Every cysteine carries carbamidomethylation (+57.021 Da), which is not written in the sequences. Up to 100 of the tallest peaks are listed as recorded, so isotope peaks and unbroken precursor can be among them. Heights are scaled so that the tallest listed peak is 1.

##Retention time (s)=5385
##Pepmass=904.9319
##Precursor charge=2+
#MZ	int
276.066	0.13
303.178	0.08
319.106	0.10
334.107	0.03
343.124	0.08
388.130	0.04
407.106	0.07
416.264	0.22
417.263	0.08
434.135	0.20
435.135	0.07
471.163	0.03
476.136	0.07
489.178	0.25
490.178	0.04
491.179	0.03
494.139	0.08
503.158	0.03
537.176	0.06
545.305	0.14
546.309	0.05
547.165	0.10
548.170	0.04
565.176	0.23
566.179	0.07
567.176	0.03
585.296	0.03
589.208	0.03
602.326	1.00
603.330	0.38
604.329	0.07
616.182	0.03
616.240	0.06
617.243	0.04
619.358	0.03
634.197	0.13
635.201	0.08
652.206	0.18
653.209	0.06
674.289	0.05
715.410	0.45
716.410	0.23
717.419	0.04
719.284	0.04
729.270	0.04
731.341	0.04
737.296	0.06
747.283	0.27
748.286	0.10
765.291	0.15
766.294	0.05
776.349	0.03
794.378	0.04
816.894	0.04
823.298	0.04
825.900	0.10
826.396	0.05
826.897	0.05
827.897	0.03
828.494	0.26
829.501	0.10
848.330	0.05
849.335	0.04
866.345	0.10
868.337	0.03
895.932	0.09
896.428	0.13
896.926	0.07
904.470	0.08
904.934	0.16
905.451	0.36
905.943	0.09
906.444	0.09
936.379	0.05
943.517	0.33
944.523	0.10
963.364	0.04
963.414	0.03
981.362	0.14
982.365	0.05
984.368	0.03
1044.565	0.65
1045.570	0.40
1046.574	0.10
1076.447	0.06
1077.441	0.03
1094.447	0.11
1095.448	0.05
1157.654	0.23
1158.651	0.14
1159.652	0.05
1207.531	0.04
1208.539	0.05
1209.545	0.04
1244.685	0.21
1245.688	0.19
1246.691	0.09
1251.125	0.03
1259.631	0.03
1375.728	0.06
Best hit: SACDMSLTDLLGELQR, probability 0.99
Error: +2.7 ppm; Share of listed intensity explained: 83%; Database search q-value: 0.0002; Neutral mass: 1807.849 Da
Ion assignments:
303.178	y2
416.264	y3
545.305	y4
602.326	y5
715.410	y6
828.494	y7
943.517	y8
1044.565	y9
1157.654	y10
1244.685	y11
1375.728	y12
825.900	y14²⁺
319.106	b3
434.135	b4
565.176	b5
652.206	b6
765.291	b7
866.345	b8
981.362	b9
1094.447	b10
1207.531	b11
585.296	y5-NH3
816.894	y14-H2O²⁺
547.165	b5-H2O
634.197	b6-H2O
747.283	b7-H2O
848.330	b8-H2O
963.364	b9-H2O
1076.447	b10-H2O
537.176	a5
737.296	a7
895.932	prec-H2O²⁺
904.934	prec²⁺
276.066	CD internal
334.107	DMS internal
407.106	CDM internal
494.139	CDMS internal
417.263	y3 iso1
435.135	b4 iso1
546.309	y4 iso1
548.170	b5-H2O iso1
566.179	b5 iso1
603.330	y5 iso1
604.329	y5 iso2
635.201	b6-H2O iso1
653.209	b6 iso1
716.410	y6 iso1
717.419	y6 iso2
748.286	b7-H2O iso1
766.294	b7 iso1
826.396	y14²⁺ iso1
826.897	y14²⁺ iso2
829.501	y7 iso1
849.335	b8-H2O iso1
896.428	prec-H2O²⁺ iso1
896.926	prec-H2O²⁺ iso2
944.523	y8 iso1
982.365	b9 iso1
1045.570	y9 iso1
1046.574	y9 iso2
1077.441	b10-H2O iso1
1095.448	b10 iso1
1158.651	y10 iso1
1159.652	y10 iso2
1208.539	b11 iso1
1209.545	b11 iso2
1245.688	y11 iso1
1246.691	y11 iso2

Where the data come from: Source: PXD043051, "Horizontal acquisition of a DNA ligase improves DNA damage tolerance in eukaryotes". Taxonomy: Adineta vaga. Sample details: material: whole animal soluble protein extract. Enzyme used for proteolysis: trypsin. Which instrument? timsTOF Pro.